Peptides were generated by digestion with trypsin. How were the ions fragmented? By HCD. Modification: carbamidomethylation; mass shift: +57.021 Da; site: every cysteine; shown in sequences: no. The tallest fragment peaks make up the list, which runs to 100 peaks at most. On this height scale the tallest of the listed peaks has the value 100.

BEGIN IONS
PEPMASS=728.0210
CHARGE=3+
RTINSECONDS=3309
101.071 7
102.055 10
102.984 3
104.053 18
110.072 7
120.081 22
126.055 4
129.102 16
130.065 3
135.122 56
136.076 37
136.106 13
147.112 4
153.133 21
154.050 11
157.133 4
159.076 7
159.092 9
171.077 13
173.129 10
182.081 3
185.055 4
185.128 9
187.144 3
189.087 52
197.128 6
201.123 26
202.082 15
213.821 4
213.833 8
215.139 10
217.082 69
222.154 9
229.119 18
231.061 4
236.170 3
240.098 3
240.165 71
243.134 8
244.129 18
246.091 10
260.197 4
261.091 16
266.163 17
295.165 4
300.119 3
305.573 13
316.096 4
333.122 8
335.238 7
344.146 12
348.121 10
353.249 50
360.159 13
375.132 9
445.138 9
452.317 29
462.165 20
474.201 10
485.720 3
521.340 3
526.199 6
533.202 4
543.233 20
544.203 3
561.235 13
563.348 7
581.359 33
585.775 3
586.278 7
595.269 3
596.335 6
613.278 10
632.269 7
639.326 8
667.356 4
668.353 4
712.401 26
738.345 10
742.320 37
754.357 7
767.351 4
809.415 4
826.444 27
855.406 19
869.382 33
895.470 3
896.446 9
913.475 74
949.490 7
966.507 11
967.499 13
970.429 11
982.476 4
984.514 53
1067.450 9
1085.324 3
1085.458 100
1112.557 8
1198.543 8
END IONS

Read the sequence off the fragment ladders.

The precursor at m/z 728.0210, charge 3+, has a neutral mass of 2181.041 Da.

From a start of water plus a proton (19.018), the y ions read from the C-terminal end:
y1 153.133: +134.115 = K(+6.02)
y2 240.165: +87.032 = S
y3 353.249: +113.084 = L/I
y4 452.317: +99.068 = V
y5 581.359: +129.042 = E
y6 712.401: +131.042 = M
y7 826.444: +114.043 = N
y8 913.475: +87.031 = S
y9 984.514: +71.039 = A
Subtracting the last y ion from MH+: 1197.53 = a gap of unknown composition

b-ion series, N-terminus onward, starting at 1.007 (a proton):
b2 217.082: +216.075 = a gap (could be D + T, or E + S, in either order)
b3 348.121: +131.039 = M
b5 613.278: +265.157 = a gap (could be H + K, in either order)
b6 742.320: +129.042 = E
b7 855.406: +113.086 = L/I
b8 970.429: +115.023 = D
b9 1085.458: +115.029 = D
b10 1198.543: +113.085 = L/I

From these steps alone: {216.075}M{265.157}ELDDLASNMEVLSK[Label:13C(6)]. Read L as L or I.

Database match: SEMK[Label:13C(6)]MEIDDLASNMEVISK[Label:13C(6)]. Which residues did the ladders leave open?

216.075 Da is SE, whose residues add up to 216.075.
265.157 Da is K[Label:13C(6)]M, whose residues add up to 265.156.
Calculated mass 2181.041 Da; observed 2181.041 Da.

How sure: 99%
What each peak is:
102.055  Imm-E
104.053  Imm-M
135.122  y1-H2O+
136.106  y1-NH3+
153.133  y1+
157.133  int. LA-CO
159.076  int. AS
173.129  int. IS-CO
185.128  int. LA
189.087  a2+
201.123  int. IS
202.082  int. SN
215.139  int. EI-CO
217.082  b2+
222.154  y2-H2O+
229.119  int. ID
231.061  int. DD
240.165  y2+
243.134  int. EI
246.091  int. NM
261.091  int. EM
266.163  int. MK[Label:13C(6)]
333.122  int. SNM
335.238  y3-H2O+
344.146  int. IDD
348.121  b3+
353.249  y3+
360.159  int. MEV
375.132  int. NME
452.317  y4+
462.165  int. SNME
474.201  int. NMEV
485.720  b8++
543.233  b9++
563.348  y5-H2O+
581.359  y5+
595.269  b5-H2O+
613.278  b5+
712.401  y6+
742.320  b6+
809.415  y7-NH3+
826.444  y7+
855.406  b7+
895.470  y8-H2O+
896.446  y8-NH3+
913.475  y8+
966.507  y9-H2O+
970.429  b8+
984.514  y9+
1067.450  b9-H2O+
1085.458  b9+
1198.543  b10+